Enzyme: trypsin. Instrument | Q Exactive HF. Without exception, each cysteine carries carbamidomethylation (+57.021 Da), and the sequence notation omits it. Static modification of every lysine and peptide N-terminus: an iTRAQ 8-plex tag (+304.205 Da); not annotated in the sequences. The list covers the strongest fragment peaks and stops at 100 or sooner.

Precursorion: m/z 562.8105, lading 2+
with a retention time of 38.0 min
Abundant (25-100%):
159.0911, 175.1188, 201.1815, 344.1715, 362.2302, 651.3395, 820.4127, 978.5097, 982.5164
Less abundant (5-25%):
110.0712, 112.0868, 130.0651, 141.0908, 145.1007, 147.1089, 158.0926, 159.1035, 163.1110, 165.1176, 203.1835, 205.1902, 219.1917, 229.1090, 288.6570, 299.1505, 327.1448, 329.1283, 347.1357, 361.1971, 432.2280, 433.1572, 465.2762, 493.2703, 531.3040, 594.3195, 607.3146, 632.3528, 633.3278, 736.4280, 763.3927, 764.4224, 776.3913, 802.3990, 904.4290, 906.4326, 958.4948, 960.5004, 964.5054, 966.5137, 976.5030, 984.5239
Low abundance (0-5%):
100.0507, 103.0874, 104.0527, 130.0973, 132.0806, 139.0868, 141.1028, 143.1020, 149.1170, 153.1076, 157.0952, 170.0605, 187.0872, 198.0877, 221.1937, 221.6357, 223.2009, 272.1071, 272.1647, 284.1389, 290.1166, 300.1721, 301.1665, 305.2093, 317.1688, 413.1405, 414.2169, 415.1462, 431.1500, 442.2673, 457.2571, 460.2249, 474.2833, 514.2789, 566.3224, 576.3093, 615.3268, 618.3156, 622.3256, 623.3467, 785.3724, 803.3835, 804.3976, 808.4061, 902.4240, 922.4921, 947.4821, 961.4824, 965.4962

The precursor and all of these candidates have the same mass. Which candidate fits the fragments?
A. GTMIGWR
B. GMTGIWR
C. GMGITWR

Select B (GMTGIWR). b and y ion matches: 7 for A, 11 for B and 7 for C.

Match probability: 0.99
Annotated peaks:
y1: 175.12
y2: 361.20
y3: 474.28
y4: 531.30
y5: 632.35
y6: 763.39
b1: 362.23
b2: 493.27
b3: 594.32
b4: 651.34
b5: 764.42
y1-NH3: 158.09
y2-NH3: 344.17
y3-NH3: 457.26
y4-NH3: 514.28
y5-NH3: 615.33
b3-H2O: 576.31
b4-H2O: 633.33
a2: 465.28
a3: 566.32
a4: 623.35
a5: 736.43
int MTG-H2O: 272.11
int MTG: 290.12
imm. M: 104.05
imm. R-NH3: 112.09
imm. W: 159.09
intact tag: 305.21